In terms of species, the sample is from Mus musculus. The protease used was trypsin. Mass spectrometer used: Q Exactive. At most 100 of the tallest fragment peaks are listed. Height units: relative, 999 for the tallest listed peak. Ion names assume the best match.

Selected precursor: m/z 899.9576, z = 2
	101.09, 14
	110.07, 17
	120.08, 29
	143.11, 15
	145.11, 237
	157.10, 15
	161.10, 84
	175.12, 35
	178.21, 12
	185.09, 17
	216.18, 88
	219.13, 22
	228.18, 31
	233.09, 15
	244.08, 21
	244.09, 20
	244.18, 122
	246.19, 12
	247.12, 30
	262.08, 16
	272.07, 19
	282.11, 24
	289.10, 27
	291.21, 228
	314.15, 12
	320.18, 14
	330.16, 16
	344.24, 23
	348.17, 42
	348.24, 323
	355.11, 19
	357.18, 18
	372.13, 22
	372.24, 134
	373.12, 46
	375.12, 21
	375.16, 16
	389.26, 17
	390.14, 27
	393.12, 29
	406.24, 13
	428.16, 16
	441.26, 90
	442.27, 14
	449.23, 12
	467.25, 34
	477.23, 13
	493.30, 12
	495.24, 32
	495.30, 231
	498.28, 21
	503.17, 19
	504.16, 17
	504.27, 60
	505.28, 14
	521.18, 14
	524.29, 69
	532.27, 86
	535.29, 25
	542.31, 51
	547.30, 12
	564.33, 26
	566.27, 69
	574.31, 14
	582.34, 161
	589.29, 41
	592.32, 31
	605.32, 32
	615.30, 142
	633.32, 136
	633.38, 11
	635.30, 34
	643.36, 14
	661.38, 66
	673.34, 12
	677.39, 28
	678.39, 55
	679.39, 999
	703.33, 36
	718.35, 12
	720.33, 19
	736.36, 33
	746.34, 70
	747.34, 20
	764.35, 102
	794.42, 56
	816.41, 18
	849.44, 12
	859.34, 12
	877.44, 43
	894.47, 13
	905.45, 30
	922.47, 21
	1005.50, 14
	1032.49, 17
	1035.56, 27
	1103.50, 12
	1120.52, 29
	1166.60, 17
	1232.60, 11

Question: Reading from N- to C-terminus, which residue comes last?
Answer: Residue: lysine (K).

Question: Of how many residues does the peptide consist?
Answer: 13 amino acid residues.

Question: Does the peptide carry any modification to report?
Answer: Yes, specifically an iTRAQ 4-plex tag on the N-terminus, carbamidomethylation on C3 and an iTRAQ 4-plex tag on K13.

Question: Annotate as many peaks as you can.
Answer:
* 120.08 = immonium F
* 145.11 = intact tag
* 157.10 = int(PS-CO)
* 185.09 = int(PS)
* 216.18 = a1
* 233.09 = int(TM)
* 244.08 = int(C[Carbamidomethyl]T-H2O)
* 244.09 = int(QD)
* 244.18 = b1
* 262.08 = int(C[Carbamidomethyl]T)
* 289.10 = int(QC[Carbamidomethyl])
* 291.21 = y1
* 344.24 = a2
* 348.24 = y2
* 357.18 = int(LQD)
* 372.13 = int(QC[Carbamidomethyl]T-H2O)
* 372.24 = b2
* 375.12 = int(C[Carbamidomethyl]TM-H2O)
* 390.14 = int(QC[Carbamidomethyl]T)
* 393.12 = int(C[Carbamidomethyl]TM)
* 495.30 = y3
* 504.27 = a3
* 521.18 = int(QC[Carbamidomethyl]TM)
* 532.27 = b3
* 564.33 = y4-H2O
* 582.34 = y4
* 605.32 = a4
* 615.30 = b4-H2O
* 633.32 = b4
* 661.38 = y5-H2O
* 679.39 = y5
* 736.36 = a5
* 746.34 = b5-H2O
* 764.35 = b5
* 794.42 = y6
* 849.44 = a6
* 877.44 = b6
* 905.45 = y7-NH3
* 922.47 = y7
* 1005.50 = b7
* 1035.56 = y8
* 1103.50 = b8-NH3
* 1120.52 = b8
* 1166.60 = y9

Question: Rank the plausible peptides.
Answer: [iTRAQ4plex]-VQC[Carbamidomethyl]TMLQDPSFGK[iTRAQ4plex]
Probability correct: 99%

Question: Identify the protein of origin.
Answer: Membrane cofactor protein (Cd46, O88174), residues 107 to 119.

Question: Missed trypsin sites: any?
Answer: None were missed.

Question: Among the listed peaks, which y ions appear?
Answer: y1, y2, y3, y4, y5, y6, y7, y8 and y9.

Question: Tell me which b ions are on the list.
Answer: b1, b2, b3, b4, b5, b6, b7 and b8.